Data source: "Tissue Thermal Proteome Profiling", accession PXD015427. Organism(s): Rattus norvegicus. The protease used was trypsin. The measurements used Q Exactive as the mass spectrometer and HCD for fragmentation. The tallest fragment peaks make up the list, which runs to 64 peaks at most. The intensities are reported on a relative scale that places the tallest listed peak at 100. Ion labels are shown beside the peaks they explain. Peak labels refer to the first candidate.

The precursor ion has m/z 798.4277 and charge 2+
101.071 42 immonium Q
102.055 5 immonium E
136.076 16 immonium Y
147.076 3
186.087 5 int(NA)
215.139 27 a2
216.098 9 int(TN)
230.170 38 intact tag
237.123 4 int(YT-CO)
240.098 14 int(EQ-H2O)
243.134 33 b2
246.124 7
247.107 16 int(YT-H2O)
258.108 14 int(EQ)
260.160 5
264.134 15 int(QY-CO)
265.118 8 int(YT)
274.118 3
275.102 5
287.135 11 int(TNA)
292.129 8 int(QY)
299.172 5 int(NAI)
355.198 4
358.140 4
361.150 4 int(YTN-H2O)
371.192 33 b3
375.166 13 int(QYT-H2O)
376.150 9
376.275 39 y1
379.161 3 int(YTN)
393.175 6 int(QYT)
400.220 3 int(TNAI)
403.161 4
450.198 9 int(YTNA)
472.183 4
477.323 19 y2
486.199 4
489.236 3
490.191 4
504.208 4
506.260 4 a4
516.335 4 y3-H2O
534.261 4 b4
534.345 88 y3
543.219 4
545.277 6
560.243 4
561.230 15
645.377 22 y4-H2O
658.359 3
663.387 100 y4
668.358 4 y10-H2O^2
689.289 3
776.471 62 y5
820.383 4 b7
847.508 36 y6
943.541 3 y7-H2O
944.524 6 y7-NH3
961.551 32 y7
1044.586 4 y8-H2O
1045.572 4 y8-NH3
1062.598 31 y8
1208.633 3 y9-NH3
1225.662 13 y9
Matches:
* LEQYTNAIEGTK(tmt) (99%)
Modifications: a TMT 6/10/11-plex tag on K12
Elemental formula: C67[13C]4H115N16[15N]O24
Calculated monoisotopic mass: 1594.8405 Da
Explained intensity: 89%
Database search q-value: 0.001
Protein: Non-muscle caldesmon (Cald1, Q62736)
Location: 417-428
Taxon: Rattus norvegicus